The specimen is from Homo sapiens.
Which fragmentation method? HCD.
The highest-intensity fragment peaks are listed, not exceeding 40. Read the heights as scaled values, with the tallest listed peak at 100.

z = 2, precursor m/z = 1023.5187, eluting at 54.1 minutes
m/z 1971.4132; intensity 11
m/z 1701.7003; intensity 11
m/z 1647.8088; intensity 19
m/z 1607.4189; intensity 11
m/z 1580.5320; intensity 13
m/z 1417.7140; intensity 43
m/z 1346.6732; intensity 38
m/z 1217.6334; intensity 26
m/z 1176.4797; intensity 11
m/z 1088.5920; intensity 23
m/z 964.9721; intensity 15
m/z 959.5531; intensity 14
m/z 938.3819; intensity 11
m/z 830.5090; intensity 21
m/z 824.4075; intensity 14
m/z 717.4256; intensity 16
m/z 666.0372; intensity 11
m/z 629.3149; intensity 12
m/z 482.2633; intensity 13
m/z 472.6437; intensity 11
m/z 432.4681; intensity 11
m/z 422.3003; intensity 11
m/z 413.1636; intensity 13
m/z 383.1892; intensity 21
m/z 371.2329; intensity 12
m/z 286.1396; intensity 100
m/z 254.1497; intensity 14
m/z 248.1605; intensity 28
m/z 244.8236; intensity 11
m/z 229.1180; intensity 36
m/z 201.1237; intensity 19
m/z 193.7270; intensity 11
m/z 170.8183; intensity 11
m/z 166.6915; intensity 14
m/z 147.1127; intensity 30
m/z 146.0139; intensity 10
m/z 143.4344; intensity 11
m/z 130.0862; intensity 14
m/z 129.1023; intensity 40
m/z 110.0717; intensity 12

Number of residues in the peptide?
18 residues long.

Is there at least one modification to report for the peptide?
No, none to report.

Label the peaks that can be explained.
147.1127 → y1 +K
248.1605 → y2 +T
717.4256 → y6
830.5090 → y7 +L
959.5531 → y8 +E
1088.5920 → y9 +E
1217.6334 → y10 +E
1346.6732 → y11 +E
1417.7140 → y12 +A
1647.8088 → y14 +TE
824.4075 → y14++
229.1180 → b2 +VE
286.1396 → b3 +G
629.3149 → b6 +LTE
129.1023 → y1-H2O
130.0862 → y1-NH3
964.9721 → y17-H2O++
482.2633 → b5-H2O
201.1237 → a2

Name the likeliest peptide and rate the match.
VEGLTEAEEEELRAELTK
Probability correct: 99%

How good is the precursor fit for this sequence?
Error in ppm: +3.1 (calculated m/z 1023.5155).

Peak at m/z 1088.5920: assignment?
The m/z 1088.5920 peak is y9, meaning the last 9 residues (EELRAELTK), charge 1+.

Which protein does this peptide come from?
Tumor protein D54 (TPD52L2, O43399), residues 38 to 55.

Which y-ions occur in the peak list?
y1, y2, y6, y7, y8, y9, y10, y11, y12 and y14.